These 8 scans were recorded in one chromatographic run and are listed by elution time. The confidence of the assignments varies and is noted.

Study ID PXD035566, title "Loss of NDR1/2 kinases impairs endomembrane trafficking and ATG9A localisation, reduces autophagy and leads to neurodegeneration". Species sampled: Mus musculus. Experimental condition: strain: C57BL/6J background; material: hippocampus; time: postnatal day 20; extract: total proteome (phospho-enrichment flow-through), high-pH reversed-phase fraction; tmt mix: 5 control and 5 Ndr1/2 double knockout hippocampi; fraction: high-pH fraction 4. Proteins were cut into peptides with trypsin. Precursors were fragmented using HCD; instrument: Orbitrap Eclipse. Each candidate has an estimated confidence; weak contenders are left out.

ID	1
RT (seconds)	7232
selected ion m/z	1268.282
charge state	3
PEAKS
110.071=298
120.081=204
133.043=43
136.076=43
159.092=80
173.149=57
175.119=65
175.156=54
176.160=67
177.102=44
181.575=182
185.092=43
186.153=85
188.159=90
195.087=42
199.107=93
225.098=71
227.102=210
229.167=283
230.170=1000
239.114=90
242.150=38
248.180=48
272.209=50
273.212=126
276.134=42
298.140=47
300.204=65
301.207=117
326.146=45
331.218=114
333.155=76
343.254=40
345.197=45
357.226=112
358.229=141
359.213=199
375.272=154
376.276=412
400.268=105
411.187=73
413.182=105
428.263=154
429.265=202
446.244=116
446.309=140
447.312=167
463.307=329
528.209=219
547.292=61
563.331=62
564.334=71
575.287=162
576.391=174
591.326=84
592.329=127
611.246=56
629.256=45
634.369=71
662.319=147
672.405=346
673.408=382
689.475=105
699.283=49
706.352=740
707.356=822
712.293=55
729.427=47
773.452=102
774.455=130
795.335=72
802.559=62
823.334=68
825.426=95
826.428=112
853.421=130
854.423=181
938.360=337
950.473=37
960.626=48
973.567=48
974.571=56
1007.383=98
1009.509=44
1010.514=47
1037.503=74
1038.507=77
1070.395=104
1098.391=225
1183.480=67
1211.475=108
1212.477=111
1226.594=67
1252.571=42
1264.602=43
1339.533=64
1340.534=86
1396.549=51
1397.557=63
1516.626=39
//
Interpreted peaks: no ion series assigned
Interpretation: no reliable match
Measured neutral mass: 3801.824 Da

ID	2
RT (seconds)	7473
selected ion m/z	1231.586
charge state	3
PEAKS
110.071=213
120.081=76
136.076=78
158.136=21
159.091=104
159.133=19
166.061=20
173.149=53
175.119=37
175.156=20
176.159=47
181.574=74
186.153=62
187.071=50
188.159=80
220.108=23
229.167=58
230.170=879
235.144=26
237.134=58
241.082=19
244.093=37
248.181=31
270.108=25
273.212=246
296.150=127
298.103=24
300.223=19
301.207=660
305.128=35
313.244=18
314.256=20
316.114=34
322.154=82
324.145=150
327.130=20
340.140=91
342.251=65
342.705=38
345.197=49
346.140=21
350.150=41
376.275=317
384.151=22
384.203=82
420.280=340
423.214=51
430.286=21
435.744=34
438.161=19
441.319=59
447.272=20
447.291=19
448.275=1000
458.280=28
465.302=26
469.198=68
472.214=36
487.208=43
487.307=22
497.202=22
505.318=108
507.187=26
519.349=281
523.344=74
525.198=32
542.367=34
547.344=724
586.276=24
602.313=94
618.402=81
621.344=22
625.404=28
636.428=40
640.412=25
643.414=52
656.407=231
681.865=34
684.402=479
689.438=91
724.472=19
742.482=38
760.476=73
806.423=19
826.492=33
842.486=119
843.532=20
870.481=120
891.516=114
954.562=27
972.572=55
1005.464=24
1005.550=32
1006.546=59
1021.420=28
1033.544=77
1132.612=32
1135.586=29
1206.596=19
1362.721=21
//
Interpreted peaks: y1 = 376.275; y2 = 505.318; y3 = 618.402; y4 = 689.438; y5 = 760.476; y6 = 891.516; y7 = 1006.546; y8 = 1135.586; y10 = 1362.721; y10 2+ = 681.865; b1 = 301.207; b2 = 448.275; b3 = 547.344; b4 = 684.402; b4 2+ = 342.705; b5 = 870.481; b5 2+ = 435.744; b6 = 1033.544; b7 = 1132.612; y2-H2O = 487.307; a1 = 273.212; a2 = 420.280; a3 = 519.349; a4 = 656.407; a5 = 842.486; a6 = 1005.550; int. GE = 187.071; int. VH = 237.134; int. GEG = 244.093; int. HW-CO = 296.150; int. EEG-H2O = 298.103; int. EEG = 316.114; int. WY-CO = 322.154; int. HW = 324.145; int. WY = 350.150; int. FVH = 384.203; int. VHW = 423.214; int. ARED = 472.214; int. HWY = 487.208; int. VHWY = 586.276; Imm-H = 110.071; Imm-F = 120.081; Imm-Y = 136.076; Imm-W = 159.091; intact tag = 230.170
Interpretation: [+229.1629]-AFVHWYVGEGM[+15.9949]EEGEFSEAREDMAALEK[+229.1629] selected as M+1
ID confidence: confident
PTMs: a TMT 6/10/11-plex tag on the N-terminus, oxidation on M11 and a TMT 6/10/11-plex tag on K28
Theoretical neutral mass: 3690.7376 Da
Measured neutral mass: 3691.736 Da (M+1 peak)

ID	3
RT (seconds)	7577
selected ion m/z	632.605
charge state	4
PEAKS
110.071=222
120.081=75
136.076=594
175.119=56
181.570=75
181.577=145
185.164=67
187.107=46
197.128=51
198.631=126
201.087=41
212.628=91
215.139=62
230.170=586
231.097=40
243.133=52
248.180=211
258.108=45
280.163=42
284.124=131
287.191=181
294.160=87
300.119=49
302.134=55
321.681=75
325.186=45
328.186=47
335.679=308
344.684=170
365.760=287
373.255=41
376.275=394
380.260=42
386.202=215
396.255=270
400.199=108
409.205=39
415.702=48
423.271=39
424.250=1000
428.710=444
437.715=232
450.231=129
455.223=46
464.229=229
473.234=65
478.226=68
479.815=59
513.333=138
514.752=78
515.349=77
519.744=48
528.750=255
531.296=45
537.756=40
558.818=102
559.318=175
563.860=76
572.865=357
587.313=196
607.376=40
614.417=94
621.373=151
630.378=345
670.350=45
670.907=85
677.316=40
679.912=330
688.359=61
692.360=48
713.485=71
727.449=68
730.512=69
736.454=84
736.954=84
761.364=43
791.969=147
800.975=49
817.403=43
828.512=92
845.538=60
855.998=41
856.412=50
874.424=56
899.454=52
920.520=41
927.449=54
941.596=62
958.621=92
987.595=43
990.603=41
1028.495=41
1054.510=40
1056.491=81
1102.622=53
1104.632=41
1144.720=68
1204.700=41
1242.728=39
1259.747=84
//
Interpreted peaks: y1 = 376.275; y4 = 730.512; y4 2+ = 365.760; y5 = 845.538; y5 2+ = 423.271; y6 = 958.621; y6 2+ = 479.815; y8 = 1144.720; y8 2+ = 572.865; y9 = 1259.747; y9 2+ = 630.378; y10 2+ = 679.912; y11 2+ = 736.454; y12 2+ = 791.969; y14 2+ = 855.998; y15 2+ = 920.520; b1 = 287.191; b2 = 424.250; b2 2+ = 212.628; b3 = 587.313; b3 2+ = 294.160; b4 = 688.359; b4 2+ = 344.684; b5 = 817.403; b5 2+ = 409.205; b6 = 874.424; b6 2+ = 437.715; b7 2+ = 473.234; b8 = 1056.491; b8 2+ = 528.750; y2-NH3 = 515.349; y3-NH3 = 614.417; y4-NH3 = 713.485; y5-NH3 = 828.512; y6-NH3 = 941.596; y8-H2O 2+ = 563.860; y9-NH3 = 1242.728; y9-H2O 2+ = 621.373; y10-H2O 2+ = 670.907; y11-H2O 2+ = 727.449; b4-H2O = 670.350; b4-H2O 2+ = 335.679; b5-H2O 2+ = 400.199; b6-H2O = 856.412; b6-H2O 2+ = 428.710; b7-H2O = 927.449; b7-H2O 2+ = 464.229; b8-H2O 2+ = 519.744; a2 = 396.255; a3 = 559.318; a8 = 1028.495; int. SV = 187.107; int. TE = 231.097; int. EGA = 258.108; int. VDS-H2O = 284.124; int. VDS = 302.134; int. LVD = 328.186; Imm-H = 110.071; Imm-Y = 136.076; intact tag = 230.170; y11 2+ M+1 = 736.954
Interpretation: [+229.1629]-GHYTEGAE[-18.0106]LVDSVLDVVRK[+229.1629]
ID confidence: likely
Measured neutral mass: 2526.391 Da

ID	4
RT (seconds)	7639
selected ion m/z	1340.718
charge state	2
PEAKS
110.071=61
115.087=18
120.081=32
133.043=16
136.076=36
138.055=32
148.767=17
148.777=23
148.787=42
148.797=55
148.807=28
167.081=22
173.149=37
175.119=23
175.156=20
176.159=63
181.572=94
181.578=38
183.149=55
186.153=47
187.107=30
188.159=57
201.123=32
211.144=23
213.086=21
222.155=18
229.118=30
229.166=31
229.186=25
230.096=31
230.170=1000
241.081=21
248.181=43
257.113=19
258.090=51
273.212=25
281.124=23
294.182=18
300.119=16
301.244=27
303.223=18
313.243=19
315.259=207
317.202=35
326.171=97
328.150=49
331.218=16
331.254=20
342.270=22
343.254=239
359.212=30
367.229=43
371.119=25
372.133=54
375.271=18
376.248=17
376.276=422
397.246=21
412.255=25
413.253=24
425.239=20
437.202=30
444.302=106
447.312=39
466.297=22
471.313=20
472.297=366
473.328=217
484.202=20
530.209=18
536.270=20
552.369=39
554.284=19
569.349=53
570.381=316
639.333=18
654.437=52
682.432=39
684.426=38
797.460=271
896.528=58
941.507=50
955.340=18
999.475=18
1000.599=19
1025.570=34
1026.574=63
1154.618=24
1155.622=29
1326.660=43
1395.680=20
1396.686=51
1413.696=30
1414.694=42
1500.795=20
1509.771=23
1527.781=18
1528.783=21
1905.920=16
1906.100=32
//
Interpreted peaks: y1 = 376.276; y2 = 473.328; y3 = 570.381; y4 = 684.426; y6 = 941.507; b1 = 343.254; b2 = 472.297; b3 = 569.349; b4 = 682.432; b5 = 797.460; b6 = 896.528; b7 = 1025.570; b8 = 1154.618; b10 = 1326.660; b11 = 1413.696; y3-H2O = 552.369; b11-H2O = 1395.680; a1 = 315.259; a2 = 444.302; a4 = 654.437; int. PI-CO = 183.149; int. SI = 201.123; int. PI = 211.144; int. ID = 229.118; int. PC[+57.0215]-CO = 230.096; int. PC[+57.0215] = 258.090; int. PID = 326.171; int. PC[+57.0215]N = 372.133; int. PIDV = 425.239; int. PIDVE = 554.284; Imm-C(cam) = 133.043; intact tag = 230.170; b7 M+1 = 1026.574; b8 M+1 = 1155.622; b11-H2O M+1 = 1396.686; b11 M+1 = 1414.694
Interpretation: [+229.1629]-IEPIDVEEGDSIVLPC[+57.0215]NPPK[+229.1629] selected as M+1
ID confidence: confident
PTMs: a TMT 6/10/11-plex tag on the N-terminus, carbamidomethylation on C16 and a TMT 6/10/11-plex tag on K20
Theoretical neutral mass: 2678.4243 Da
Measured neutral mass: 2679.421 Da (M+1 peak)

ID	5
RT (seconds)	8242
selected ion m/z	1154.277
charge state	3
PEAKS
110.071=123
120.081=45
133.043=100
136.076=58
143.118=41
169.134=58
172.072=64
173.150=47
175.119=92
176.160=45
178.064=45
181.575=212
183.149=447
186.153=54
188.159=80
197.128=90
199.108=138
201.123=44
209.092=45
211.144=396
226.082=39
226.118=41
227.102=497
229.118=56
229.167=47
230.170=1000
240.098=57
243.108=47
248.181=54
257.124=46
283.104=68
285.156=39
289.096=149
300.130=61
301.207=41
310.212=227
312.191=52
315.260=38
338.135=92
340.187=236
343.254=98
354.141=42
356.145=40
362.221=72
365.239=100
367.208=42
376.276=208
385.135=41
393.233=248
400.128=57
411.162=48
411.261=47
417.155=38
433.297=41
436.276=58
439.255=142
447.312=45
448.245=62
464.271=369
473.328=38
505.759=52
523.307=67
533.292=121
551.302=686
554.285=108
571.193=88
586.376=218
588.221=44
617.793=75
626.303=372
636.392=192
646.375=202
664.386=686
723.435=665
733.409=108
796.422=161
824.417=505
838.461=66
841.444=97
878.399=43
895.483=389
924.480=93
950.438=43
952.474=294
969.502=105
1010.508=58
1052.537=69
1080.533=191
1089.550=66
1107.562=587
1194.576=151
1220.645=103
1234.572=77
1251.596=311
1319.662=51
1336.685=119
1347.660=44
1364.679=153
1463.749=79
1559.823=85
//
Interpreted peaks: y1 = 376.276; y3 = 586.376; y4 = 723.435; y4 2+ = 362.221; y5 = 838.461; y6 = 895.483; y6 2+ = 448.245; y7 = 1010.508; y7 2+ = 505.759; y8 = 1107.562; y8 2+ = 554.285; y9 = 1220.645; y12 = 1559.823; b1 = 393.233; b2 = 464.271; b3 = 551.302; b4 = 664.386; b5 = 824.417; b6 = 952.474; b7 = 1080.533; b8 = 1194.576; b9 = 1251.596; b10 = 1364.679; b11 = 1463.749; y8-H2O = 1089.550; b3-H2O = 533.292; b4-H2O = 646.375; b9-NH3 = 1234.572; b10-NH3 = 1347.660; a1 = 365.239; a2 = 436.276; a3 = 523.307; a4 = 636.392; a5 = 796.422; a6 = 924.480; a7 = 1052.537; a10 = 1336.685; int. VP-CO = 169.134; int. NG = 172.072; int. PI-CO = 183.149; int. VP = 197.128; int. EP-CO = 199.108; int. SI = 201.123; int. EP-H2O = 209.092; int. PI = 211.144; int. EP = 227.102; int. VE = 229.118; int. QN = 243.108; int. QQ = 257.124; int. NGI = 285.156; int. C[+57.0215]Q = 289.096; int. QNG = 300.130; int. IVP = 310.212; int. EPE-H2O = 338.135; int. PEI = 340.187; int. EPE = 356.145; int. PDGD = 385.135; int. C[+57.0215]QQ = 417.155; int. PIVE = 439.255; Imm-H = 110.071; Imm-C(cam) = 133.043; Imm-Y = 136.076; intact tag = 230.170
Interpretation: [+229.1629]-YASIC[+57.0215]QQNGIVPIVEPEILPDGDHD[-18.0106]LK[+229.1629]
ID confidence: probable
PTMs: a TMT 6/10/11-plex tag on the N-terminus, carbamidomethylation on C5, dehydration on D25 and a TMT 6/10/11-plex tag on K27
Theoretical neutral mass: 3459.8114 Da
Measured neutral mass: 3459.809 Da

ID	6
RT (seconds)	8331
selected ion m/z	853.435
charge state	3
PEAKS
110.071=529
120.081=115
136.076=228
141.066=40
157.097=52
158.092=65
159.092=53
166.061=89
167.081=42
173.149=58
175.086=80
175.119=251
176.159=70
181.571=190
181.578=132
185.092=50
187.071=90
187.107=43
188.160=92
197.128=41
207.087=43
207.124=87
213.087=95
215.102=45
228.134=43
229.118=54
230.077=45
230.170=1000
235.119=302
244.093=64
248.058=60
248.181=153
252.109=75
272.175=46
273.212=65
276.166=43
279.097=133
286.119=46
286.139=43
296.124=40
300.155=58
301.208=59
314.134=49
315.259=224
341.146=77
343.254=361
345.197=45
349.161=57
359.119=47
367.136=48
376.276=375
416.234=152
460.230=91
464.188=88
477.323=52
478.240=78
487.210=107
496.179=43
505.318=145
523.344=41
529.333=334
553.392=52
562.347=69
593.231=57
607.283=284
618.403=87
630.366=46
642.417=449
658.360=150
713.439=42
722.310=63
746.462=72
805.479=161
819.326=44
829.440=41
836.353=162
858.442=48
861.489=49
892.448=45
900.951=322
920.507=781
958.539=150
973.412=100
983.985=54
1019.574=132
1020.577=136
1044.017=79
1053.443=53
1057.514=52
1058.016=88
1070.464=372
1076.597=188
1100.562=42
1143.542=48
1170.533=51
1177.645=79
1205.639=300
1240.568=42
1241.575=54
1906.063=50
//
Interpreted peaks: y1 = 175.119; y2 = 276.166; y3 = 478.240; y4 = 607.283; y5 = 722.310; y6 = 836.353; y7 = 973.412; y7 2+ = 487.210; y8 = 1070.464; y10 = 1240.568; b1 = 343.254; b2 = 529.333; b3 = 642.417; b4 = 805.479; b5 = 920.507; b6 = 1019.574; b7 = 1076.597; b8 = 1205.639; y1-NH3 = 158.092; y3-H2O = 460.230; y6-NH3 = 819.326; y8-NH3 = 1053.443; a1 = 315.259; a8 = 1177.645; int. VG = 157.097; int. GE = 187.071; int. DV-CO = 187.107; int. VP = 197.128; int. PH-CO = 207.124; int. DV = 215.102; int. ND = 230.077; int. PH = 235.119; int. HN = 252.109; int. YD = 279.097; int. VGE = 286.139; int. GEL = 300.155; int. PHN = 349.161; int. NDE = 359.119; int. HND = 367.136; int. PHND = 464.188; int. HNDE = 496.179; int. PHNDE = 593.231; Imm-H = 110.071; Imm-Y = 136.076; Imm-W = 159.092; intact tag = 230.170; b6 M+1 = 1020.577; y10 M+1 = 1241.575
Interpretation: [+229.1629]-IWIYDVGELAVPHNDEW[+15.9949]TR
ID confidence: probable
PTMs: a TMT 6/10/11-plex tag on the N-terminus and oxidation on W17
Theoretical neutral mass: 2557.2804 Da
Measured neutral mass: 2557.283 Da

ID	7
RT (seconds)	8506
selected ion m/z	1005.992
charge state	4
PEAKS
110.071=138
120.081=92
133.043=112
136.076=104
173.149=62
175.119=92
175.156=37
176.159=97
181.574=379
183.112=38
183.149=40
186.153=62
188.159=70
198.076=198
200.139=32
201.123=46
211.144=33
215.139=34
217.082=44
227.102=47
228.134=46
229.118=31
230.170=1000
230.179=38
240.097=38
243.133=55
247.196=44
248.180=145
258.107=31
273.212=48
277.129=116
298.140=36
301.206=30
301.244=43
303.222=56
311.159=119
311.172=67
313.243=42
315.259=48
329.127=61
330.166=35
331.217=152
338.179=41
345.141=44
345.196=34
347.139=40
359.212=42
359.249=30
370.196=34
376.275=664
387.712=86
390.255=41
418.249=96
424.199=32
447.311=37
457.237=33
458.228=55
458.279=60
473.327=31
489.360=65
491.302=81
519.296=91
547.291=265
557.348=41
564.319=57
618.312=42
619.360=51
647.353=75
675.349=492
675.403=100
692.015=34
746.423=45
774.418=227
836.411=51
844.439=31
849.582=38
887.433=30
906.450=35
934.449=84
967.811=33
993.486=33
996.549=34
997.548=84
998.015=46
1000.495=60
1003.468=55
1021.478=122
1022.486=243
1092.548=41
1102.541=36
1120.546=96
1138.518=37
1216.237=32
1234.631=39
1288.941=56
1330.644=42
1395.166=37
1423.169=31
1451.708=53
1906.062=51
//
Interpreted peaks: y1 = 376.275; y2 = 491.302; y4 = 619.360; y6 = 836.411; y7 = 1022.486; y21 3+ = 1000.495; b1 = 331.217; b2 = 418.249; b3 = 547.291; b4 = 675.349; b5 = 774.418; b6 = 934.449; b7 = 1021.478; b8 = 1120.546; y1-NH3 = 359.249; b7-H2O = 1003.468; b8-H2O = 1102.541; a1 = 303.222; a2 = 390.255; a3 = 519.296; a4 = 647.353; a5 = 746.423; a6 = 906.450; a7 = 993.486; a8 = 1092.548; int. VC[+57.0215]S-H2O = 329.127; int. LES = 330.166; int. SEQ = 345.141; int. VC[+57.0215]S = 347.139; Imm-C(cam) = 133.043; Imm-Y = 136.076; intact tag = 230.170
Interpretation: [+229.1629]-TSEQVC[+57.0215]SVLESLEQEYK[+229.1629]REEDWC[+57.0215]GGADK[+229.1629] selected as M+1
ID confidence: probable
PTMs: a TMT 6/10/11-plex tag on the N-terminus, carbamidomethylation on C6, a TMT 6/10/11-plex tag on K17, carbamidomethylation on C23 and a TMT 6/10/11-plex tag on K28
Theoretical neutral mass: 4018.9497 Da
Measured neutral mass: 4019.939 Da (M+1 peak)

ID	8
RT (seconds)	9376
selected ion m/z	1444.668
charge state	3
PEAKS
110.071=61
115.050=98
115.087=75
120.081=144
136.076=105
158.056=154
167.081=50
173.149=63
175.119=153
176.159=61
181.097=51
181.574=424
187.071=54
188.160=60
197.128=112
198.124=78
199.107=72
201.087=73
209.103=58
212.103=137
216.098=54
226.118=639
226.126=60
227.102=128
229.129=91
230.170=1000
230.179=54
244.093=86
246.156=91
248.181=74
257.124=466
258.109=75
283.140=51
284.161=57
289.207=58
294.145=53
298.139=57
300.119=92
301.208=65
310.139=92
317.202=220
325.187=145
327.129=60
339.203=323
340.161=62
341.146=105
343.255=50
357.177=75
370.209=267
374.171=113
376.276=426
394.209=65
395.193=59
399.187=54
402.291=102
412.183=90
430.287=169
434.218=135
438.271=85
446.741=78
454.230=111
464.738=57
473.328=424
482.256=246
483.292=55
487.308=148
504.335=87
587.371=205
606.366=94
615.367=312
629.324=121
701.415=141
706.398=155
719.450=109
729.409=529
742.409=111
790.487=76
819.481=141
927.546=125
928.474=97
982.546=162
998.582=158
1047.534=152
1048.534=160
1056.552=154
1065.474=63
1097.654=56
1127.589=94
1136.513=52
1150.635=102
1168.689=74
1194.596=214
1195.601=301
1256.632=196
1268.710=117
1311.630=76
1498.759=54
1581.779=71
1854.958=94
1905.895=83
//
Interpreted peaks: y1 = 376.276; y2 = 473.328; y3 = 587.371; b2 = 482.256; b3 = 629.324; b4 = 742.409; b6 = 928.474; b6 2+ = 464.738; Imm-H = 110.071; Imm-F = 120.081; intact tag = 230.170
Interpretation: [+229.1629]-HDFIGEFTSTFQEMQEGTANPGQEMQWDC[+57.0215]INPK[+229.1629] selected as M+1
ID confidence: possible
Measured neutral mass: 4330.982 Da (M+1 peak)